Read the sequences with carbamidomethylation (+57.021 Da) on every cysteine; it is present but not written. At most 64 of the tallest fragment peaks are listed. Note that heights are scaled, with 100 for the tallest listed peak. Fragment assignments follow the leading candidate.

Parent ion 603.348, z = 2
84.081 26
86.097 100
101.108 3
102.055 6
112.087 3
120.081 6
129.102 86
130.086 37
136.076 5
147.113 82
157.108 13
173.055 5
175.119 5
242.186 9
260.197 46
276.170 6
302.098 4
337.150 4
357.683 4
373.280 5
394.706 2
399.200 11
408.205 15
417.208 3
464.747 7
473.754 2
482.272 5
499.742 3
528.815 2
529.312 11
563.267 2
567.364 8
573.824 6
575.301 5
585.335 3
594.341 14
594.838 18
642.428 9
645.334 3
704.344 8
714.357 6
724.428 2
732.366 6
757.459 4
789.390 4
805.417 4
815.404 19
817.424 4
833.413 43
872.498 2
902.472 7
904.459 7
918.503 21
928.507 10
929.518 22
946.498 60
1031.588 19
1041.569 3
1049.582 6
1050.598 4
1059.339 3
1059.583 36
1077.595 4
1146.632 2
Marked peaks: imm K-NH3 at 84.08; imm L/I at 86.10; imm K at 101.11; imm E at 102.06; imm R-NH3 at 112.09; y_1-H2O+ at 129.10; y_1-NH3+ at 130.09; imm Y at 136.08; y_1+ at 147.11; y_2-H2O+ at 242.19; y_2+ at 260.20; b_6-H2O++ at 357.68; y_3+ at 373.28; b_7-H2O++ at 408.21; b_7++ at 417.21; b_8-H2O++ at 464.75; b_8++ at 473.75; b_4+ at 482.27; p-H2O++ at 594.34; p-NH3++ at 594.84; b_5+ at 645.33; b_6-H2O+ at 714.36; y_6+ at 724.43; b_6+ at 732.37; a_7+ at 805.42; b_7-H2O+ at 815.40; b_7+ at 833.41; a_8+ at 918.50; b_8+ at 946.50; a_9+ at 1031.59; b_9-H2O+ at 1041.57; y_9+ at 1049.58; b_9+ at 1059.58
Top hit: RPVEYSTLLK - 0.99
Mods: none
Theoretical neutral mass: 1204.6816 Da
Matched intensity: 79%
Bonds covered: 7 of 9
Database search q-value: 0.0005
Protein match: DNA mismatch repair protein PMS1 (PMS1, P14242)
Location: 288-297
Taxon: Saccharomyces cerevisiae
Neutral mass: 1204.681 Da
Stretches of unproven order: P2-E4

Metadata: Species of origin: Saccharomyces cerevisiae. Experimental condition: strain: VBD2070; material: meiotic cells; genotype: ndt80 deletion, Exo1-TAP, inducible CDC5; treatment: CDC5 induction; time: 8 h 15 min in meiosis (1 h 15 min after CDC5 induction); medium: sporulation medium; extract: Exo1-TAP pull-down, excised gel band. The peptides result from digestion with trypsin. Fragment spectra were generated by HCD and measured on Q Exactive HF-X.